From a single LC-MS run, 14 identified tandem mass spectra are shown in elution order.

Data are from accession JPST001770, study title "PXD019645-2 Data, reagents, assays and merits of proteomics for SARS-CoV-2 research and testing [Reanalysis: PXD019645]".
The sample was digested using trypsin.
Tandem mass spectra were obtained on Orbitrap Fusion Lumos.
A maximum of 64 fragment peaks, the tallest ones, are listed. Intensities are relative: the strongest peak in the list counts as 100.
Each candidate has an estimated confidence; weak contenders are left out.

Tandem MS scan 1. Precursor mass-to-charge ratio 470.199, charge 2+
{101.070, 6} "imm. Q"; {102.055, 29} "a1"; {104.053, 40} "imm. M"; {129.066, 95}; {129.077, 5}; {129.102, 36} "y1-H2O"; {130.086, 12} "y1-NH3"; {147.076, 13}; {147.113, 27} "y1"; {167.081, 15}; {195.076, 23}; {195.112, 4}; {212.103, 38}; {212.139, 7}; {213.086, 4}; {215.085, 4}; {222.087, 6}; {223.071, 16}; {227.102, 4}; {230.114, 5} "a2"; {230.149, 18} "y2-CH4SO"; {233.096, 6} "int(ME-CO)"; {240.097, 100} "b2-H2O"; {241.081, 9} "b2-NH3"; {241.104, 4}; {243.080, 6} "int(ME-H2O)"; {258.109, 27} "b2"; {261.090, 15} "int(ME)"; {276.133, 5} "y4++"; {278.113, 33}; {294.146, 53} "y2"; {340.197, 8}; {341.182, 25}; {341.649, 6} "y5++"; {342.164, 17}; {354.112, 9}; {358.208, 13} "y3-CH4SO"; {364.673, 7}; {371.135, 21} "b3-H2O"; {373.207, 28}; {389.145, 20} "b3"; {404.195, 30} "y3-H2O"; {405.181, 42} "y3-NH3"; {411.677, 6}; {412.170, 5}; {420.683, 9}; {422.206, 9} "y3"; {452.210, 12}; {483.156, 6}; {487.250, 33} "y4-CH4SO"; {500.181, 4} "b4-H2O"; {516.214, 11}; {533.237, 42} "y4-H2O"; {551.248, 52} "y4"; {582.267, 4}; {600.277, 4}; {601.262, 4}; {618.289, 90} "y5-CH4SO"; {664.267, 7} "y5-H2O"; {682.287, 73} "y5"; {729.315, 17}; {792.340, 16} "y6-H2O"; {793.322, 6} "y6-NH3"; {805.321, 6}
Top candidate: EQMEQM[Oxidation]K 99%
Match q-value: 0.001 | Measured neutral mass: 938.383 Da | Order taken from the database: E1-Q2

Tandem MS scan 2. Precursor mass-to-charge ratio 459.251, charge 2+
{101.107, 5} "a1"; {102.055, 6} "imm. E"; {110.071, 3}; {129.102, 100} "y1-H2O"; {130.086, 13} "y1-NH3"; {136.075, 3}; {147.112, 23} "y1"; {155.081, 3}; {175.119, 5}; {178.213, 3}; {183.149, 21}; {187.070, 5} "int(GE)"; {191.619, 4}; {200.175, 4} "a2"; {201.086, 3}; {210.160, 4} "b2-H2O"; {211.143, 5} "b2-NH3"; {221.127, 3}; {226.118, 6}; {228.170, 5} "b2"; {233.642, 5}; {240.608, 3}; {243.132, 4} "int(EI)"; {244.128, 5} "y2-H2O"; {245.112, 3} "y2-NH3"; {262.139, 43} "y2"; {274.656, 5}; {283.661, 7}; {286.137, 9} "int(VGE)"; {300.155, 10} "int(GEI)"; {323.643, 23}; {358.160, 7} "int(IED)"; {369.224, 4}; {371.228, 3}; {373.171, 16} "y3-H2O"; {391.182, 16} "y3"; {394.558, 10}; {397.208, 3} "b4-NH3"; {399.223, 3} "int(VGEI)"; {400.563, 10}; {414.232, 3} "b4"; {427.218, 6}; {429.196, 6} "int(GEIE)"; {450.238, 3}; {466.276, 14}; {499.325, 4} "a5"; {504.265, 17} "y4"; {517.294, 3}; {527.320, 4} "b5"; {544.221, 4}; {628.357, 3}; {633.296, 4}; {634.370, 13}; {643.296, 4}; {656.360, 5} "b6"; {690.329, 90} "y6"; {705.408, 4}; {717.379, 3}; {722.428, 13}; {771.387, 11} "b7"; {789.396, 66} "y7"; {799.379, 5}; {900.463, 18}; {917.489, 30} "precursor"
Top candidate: KVGEIEDK 99%
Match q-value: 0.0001 | Measured neutral mass: 916.487 Da | Order taken from the database: G3-E4

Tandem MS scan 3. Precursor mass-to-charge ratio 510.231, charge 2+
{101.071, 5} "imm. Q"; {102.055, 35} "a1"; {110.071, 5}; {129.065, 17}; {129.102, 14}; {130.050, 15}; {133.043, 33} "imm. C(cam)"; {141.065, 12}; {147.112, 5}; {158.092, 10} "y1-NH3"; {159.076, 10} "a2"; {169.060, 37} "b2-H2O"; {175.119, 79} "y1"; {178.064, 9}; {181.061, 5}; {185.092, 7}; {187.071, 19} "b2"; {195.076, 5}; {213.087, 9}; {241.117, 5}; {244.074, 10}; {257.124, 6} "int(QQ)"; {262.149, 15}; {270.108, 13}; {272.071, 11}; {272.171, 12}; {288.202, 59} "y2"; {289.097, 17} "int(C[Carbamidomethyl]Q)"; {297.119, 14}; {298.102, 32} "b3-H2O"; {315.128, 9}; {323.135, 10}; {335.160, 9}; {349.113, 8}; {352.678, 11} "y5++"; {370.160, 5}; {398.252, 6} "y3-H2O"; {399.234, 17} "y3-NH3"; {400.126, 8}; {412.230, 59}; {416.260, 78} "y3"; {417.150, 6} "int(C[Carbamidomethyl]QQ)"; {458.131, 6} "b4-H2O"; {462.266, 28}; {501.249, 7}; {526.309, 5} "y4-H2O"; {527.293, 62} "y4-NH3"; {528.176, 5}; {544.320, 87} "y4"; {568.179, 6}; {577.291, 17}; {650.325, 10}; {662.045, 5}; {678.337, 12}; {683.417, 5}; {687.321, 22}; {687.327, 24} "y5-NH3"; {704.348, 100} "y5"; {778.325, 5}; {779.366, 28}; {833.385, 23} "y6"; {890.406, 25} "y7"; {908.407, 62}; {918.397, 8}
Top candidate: EGEC[Carbamidomethyl]QQLR 99%
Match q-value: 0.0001 | Measured neutral mass: 1018.447 Da | Order taken from the database: none

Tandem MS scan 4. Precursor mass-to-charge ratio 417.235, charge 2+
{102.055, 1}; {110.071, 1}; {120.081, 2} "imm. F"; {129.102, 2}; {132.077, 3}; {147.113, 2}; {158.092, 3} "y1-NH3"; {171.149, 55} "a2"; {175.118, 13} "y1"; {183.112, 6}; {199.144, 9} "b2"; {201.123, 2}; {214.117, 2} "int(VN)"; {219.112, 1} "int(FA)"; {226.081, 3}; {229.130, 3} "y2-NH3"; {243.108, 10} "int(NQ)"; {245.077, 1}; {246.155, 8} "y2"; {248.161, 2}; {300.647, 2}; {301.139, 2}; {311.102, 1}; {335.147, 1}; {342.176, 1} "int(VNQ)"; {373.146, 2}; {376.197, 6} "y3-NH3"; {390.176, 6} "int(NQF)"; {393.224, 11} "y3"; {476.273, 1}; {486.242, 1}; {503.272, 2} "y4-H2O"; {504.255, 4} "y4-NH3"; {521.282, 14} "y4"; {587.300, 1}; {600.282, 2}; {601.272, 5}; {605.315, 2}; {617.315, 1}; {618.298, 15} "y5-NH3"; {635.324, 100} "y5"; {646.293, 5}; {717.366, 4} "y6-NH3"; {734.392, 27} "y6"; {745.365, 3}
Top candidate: VVNQFAR 99%
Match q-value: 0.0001 | Measured neutral mass: 832.455 Da | Order taken from the database: none

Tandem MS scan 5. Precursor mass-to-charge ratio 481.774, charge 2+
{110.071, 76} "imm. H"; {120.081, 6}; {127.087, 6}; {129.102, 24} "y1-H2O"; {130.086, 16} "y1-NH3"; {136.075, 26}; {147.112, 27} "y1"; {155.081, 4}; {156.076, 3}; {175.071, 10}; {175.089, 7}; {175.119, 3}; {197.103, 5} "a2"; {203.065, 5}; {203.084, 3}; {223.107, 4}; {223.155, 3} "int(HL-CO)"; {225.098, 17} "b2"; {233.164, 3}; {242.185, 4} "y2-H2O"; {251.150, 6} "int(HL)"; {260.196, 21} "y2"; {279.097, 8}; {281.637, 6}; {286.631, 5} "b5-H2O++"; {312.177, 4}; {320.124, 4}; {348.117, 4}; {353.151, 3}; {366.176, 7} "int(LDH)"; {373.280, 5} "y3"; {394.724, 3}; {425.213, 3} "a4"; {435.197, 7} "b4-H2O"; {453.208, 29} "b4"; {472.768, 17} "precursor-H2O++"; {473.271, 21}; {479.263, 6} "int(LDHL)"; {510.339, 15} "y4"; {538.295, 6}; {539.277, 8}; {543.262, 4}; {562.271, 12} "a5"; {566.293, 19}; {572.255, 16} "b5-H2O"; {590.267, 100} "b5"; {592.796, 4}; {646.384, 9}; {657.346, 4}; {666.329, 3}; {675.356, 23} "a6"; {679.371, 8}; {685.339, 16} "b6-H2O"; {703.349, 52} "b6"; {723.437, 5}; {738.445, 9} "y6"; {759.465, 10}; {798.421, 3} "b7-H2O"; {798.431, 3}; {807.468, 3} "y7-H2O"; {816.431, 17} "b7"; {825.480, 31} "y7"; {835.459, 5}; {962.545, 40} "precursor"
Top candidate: HSLDHLLK 99%
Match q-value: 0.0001 | Measured neutral mass: 961.533 Da | Order taken from the database: L3-D4

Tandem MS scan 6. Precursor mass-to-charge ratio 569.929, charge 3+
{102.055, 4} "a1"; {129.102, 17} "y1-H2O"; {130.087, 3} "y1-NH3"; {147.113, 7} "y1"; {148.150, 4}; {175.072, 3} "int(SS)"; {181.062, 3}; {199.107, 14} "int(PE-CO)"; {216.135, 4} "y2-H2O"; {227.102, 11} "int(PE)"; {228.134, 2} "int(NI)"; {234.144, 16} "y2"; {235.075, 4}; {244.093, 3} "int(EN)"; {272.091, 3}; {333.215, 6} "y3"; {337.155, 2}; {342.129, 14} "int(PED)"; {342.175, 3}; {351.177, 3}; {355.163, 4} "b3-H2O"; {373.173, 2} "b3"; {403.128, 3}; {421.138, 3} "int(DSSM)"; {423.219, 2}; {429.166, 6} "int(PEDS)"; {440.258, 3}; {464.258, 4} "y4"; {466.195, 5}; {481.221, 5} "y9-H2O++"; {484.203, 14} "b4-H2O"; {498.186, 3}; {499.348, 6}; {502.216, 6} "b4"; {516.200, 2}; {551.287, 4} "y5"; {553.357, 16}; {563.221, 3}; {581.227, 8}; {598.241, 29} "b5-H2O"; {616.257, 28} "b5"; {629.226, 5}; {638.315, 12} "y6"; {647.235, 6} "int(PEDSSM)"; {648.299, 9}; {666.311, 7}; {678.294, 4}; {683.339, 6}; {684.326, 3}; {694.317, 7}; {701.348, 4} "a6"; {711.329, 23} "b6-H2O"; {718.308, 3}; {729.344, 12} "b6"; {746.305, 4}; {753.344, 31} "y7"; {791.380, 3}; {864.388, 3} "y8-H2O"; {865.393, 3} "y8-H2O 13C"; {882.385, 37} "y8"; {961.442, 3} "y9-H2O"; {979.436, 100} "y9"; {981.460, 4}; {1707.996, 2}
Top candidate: EDKENIPEDSSMVSK 99%
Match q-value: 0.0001 | Measured neutral mass: 1706.765 Da | Order taken from the database: E1-K3

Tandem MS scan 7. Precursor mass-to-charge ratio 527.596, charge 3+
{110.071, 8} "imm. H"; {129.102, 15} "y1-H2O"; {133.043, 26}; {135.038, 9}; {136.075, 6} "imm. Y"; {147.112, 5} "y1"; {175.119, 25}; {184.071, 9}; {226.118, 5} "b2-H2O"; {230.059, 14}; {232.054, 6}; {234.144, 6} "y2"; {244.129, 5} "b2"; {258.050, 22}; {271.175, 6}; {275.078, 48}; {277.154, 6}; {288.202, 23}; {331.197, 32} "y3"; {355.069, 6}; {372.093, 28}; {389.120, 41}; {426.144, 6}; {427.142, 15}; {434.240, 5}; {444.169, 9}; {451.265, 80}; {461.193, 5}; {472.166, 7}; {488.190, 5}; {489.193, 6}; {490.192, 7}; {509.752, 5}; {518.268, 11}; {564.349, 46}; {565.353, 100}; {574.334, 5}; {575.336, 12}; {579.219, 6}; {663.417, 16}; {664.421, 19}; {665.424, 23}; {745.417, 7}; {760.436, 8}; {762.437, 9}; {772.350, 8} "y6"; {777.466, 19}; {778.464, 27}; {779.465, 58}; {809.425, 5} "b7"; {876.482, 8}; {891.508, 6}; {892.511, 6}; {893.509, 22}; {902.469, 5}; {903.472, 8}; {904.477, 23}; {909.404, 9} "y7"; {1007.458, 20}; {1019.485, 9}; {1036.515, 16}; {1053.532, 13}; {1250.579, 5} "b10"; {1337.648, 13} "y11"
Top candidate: KDPAFLHYYDPSK 90%
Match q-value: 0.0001 | Measured neutral mass: 1579.766 Da | Order taken from the database: K1-D2, P3-L6, Y8-D10

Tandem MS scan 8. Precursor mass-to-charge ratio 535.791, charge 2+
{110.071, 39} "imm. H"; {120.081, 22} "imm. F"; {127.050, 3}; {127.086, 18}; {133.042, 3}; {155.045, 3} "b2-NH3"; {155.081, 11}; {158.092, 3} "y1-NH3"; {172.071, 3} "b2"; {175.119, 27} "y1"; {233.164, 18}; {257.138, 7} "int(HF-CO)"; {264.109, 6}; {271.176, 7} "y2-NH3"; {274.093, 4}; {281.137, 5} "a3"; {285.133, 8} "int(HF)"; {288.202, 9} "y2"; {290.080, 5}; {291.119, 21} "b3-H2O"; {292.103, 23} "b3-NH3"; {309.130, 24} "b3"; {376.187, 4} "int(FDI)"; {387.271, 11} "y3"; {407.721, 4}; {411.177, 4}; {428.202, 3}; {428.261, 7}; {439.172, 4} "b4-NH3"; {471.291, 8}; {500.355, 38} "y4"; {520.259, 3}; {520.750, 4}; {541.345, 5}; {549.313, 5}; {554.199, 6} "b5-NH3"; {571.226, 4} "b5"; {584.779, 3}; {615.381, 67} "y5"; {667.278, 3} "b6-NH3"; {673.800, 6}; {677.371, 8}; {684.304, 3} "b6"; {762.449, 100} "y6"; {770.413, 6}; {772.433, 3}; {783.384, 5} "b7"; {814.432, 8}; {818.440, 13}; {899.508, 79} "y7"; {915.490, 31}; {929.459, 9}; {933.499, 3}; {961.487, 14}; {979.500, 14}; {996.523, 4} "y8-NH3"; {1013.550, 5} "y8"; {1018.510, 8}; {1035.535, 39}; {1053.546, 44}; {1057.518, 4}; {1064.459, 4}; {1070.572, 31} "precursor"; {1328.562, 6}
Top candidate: GNHFDIVIR 99%
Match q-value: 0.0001 | Measured neutral mass: 1069.567 Da | Order taken from the database: none

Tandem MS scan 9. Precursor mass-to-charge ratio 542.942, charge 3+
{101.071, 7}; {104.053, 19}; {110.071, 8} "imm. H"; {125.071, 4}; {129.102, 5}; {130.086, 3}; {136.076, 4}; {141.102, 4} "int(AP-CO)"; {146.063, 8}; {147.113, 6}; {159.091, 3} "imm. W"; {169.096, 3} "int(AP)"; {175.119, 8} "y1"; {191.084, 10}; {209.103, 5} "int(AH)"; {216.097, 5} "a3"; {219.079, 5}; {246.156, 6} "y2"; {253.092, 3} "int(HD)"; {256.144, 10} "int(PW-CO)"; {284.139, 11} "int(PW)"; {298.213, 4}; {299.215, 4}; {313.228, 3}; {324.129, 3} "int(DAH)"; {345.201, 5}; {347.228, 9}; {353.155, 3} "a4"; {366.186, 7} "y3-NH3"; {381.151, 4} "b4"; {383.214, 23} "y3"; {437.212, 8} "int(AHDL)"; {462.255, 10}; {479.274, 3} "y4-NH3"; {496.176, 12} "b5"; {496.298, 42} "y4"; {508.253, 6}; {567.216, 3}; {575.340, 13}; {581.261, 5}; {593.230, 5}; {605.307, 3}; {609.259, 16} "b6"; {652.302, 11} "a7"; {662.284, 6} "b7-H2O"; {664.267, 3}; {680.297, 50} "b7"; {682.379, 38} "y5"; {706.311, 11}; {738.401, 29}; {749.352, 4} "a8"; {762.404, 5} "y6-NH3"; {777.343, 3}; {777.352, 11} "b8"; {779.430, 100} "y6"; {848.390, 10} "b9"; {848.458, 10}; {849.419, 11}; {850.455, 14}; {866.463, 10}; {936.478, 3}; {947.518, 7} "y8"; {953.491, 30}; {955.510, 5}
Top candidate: GDAHDLAPAPWLHAR 99%
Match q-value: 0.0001 | Measured neutral mass: 1625.804 Da | Order taken from the database: G1-H4

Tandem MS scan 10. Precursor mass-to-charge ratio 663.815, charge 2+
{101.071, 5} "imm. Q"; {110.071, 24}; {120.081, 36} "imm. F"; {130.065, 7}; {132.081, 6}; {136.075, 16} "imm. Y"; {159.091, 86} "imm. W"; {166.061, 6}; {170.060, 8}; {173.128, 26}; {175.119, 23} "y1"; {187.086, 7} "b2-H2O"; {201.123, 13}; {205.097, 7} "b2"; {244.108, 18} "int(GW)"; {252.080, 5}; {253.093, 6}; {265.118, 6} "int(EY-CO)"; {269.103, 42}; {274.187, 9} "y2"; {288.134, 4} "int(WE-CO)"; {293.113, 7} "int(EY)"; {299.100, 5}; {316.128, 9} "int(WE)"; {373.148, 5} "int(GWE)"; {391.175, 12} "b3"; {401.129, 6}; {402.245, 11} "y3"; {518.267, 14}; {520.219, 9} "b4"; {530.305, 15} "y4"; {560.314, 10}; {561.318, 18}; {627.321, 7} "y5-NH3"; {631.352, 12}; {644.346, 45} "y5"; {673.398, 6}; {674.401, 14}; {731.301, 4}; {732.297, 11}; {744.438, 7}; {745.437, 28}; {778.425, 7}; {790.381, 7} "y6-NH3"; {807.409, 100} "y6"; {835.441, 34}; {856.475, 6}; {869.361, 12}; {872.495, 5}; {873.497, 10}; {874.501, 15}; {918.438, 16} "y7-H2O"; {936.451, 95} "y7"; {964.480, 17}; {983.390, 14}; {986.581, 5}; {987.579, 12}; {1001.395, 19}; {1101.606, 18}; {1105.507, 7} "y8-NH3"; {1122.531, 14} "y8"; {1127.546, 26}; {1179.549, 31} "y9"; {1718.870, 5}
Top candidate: FGWEYNQQVR 99%
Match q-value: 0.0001 | Measured neutral mass: 1325.615 Da | Order taken from the database: none

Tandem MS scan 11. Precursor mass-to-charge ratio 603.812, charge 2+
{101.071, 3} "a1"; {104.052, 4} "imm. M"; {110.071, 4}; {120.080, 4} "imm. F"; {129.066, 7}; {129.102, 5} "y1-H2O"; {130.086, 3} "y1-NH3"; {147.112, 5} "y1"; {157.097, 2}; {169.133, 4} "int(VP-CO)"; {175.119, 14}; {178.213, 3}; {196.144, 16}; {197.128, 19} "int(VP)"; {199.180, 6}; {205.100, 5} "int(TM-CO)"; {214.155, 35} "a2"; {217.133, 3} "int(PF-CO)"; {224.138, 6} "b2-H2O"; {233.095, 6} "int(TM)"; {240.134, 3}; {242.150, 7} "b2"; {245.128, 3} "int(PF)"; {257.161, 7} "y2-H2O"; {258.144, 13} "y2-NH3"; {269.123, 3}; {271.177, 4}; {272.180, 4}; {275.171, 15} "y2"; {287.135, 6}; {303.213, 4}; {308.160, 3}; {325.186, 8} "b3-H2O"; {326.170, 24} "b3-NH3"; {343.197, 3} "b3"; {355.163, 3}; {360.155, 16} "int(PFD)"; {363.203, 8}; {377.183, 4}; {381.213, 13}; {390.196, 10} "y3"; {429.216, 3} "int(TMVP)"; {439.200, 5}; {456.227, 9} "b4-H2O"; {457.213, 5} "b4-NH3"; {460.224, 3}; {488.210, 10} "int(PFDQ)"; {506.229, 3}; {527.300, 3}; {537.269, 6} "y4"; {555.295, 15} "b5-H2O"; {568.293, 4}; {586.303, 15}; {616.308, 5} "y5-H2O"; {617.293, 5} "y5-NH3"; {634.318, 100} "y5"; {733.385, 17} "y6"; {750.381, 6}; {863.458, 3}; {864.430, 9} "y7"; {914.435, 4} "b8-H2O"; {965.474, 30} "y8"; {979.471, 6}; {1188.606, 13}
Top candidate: QITMVPFDQK 99%
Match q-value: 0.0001 | Measured neutral mass: 1205.609 Da | Order taken from the database: Q1-I2

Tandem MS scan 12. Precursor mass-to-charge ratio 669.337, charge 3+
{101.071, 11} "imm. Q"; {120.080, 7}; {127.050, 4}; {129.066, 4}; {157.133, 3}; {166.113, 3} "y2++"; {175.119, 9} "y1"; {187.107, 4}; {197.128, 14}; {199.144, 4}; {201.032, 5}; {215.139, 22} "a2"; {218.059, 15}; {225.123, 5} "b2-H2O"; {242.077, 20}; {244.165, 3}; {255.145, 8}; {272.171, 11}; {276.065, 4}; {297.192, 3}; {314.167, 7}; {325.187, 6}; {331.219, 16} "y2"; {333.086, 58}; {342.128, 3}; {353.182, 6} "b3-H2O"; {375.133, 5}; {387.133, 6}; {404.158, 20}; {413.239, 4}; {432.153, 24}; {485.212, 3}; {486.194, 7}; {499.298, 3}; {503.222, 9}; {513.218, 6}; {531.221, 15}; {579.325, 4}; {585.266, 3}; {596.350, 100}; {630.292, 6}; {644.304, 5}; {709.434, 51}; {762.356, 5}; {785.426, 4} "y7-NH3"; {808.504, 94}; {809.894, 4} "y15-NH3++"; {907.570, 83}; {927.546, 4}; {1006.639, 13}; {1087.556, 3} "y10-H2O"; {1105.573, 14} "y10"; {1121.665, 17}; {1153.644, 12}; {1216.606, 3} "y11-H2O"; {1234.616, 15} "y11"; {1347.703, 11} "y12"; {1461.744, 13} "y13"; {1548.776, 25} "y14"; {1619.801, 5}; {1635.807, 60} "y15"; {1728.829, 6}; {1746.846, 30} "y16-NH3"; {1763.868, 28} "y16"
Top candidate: EIQSSNLETAMSVIGDRR 99%
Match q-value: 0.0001 | Measured neutral mass: 2004.989 Da | Order taken from the database: E1-I2, T9-D16

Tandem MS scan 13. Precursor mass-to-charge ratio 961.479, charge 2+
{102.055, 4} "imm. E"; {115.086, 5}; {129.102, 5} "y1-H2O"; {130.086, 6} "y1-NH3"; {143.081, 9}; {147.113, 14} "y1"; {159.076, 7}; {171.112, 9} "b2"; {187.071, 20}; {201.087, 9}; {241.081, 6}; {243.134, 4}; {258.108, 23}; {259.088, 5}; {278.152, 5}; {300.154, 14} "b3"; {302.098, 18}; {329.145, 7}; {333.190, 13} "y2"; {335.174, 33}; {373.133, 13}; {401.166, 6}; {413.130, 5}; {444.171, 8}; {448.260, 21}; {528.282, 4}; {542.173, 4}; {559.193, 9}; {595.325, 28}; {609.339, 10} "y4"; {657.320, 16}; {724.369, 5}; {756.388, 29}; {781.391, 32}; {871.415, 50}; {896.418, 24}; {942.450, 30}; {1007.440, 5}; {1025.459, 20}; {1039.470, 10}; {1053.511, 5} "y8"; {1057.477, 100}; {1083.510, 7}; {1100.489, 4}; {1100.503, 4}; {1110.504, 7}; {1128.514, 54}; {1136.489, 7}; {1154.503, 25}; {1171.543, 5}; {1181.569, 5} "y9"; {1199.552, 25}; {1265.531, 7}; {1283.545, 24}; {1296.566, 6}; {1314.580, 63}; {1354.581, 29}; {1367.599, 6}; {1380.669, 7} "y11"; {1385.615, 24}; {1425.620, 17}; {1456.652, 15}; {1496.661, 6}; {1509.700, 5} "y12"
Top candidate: VAEIEAQQC[Carbamidomethyl]NGIYIWK 90%
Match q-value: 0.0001 | Measured neutral mass: 1920.943 Da | Order taken from the database: V1-A2, A6-Q7, C9-I12, Y13-I14

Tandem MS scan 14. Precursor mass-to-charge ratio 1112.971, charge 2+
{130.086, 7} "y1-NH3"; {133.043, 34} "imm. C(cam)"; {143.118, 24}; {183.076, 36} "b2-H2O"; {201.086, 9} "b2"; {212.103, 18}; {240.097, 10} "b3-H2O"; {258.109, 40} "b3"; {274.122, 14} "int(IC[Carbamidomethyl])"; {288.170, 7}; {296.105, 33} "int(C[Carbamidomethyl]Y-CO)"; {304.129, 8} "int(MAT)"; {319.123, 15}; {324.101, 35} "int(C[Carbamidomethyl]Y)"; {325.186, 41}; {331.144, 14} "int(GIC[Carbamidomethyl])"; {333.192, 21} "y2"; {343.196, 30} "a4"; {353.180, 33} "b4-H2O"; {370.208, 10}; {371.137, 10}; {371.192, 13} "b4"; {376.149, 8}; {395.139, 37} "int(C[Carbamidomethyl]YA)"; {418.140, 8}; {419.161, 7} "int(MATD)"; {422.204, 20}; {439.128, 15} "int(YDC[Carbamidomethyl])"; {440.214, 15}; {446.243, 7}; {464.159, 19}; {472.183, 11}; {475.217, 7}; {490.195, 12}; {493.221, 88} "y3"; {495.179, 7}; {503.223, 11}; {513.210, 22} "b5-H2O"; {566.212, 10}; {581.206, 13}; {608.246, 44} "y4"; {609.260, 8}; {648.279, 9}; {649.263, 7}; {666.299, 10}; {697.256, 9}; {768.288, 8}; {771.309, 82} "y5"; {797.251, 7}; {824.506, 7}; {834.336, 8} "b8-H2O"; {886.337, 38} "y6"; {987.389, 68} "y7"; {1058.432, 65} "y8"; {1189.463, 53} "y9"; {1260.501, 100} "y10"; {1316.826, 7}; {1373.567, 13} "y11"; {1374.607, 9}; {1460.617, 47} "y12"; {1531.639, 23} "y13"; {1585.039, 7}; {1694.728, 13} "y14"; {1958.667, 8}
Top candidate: EAGIC[Carbamidomethyl]YASIAMATDYDC[Carbamidomethyl]WK 99%
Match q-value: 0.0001 | Measured neutral mass: 2223.927 Da | Order taken from the database: E1-A2, W18-K19